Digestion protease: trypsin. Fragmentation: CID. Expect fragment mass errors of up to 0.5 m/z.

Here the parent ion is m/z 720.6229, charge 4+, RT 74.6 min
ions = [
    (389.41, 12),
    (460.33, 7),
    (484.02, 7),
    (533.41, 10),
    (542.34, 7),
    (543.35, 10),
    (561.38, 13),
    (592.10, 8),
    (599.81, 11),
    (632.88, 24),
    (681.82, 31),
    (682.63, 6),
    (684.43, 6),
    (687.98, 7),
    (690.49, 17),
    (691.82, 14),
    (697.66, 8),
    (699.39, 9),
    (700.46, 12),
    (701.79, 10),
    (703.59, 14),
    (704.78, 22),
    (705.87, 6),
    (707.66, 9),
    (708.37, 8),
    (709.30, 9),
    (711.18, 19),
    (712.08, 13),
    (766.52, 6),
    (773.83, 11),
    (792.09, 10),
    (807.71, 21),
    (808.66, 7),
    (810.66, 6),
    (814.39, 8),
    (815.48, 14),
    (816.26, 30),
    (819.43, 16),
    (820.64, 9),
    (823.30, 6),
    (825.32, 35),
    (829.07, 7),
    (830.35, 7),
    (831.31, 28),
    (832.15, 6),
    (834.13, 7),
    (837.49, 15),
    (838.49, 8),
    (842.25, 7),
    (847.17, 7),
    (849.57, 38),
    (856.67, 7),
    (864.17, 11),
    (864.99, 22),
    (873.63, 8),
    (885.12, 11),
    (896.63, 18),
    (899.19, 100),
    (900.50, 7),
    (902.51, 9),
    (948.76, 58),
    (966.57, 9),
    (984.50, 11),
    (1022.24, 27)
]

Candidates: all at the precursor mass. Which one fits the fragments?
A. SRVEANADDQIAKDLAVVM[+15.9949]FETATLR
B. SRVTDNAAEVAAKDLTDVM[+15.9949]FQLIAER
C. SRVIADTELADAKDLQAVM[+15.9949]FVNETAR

Option A.

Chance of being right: 0.99
Fragment assignments: 389.41 y3; 460.33 y4; 561.38 y5; 690.49 y6; 837.49 y7; 984.50 y8; 542.34 y9(2+); 849.57 b16(2+); 899.19 b17(2+); 948.76 b18(2+); 1022.24 b19(2+); 681.82 b19(3+); 807.71 b22(3+); 819.43 y7-H2O; 966.57 y8-H2O; 825.32 b8-H2O or b23-H2O(3+); 838.49 y7 M+1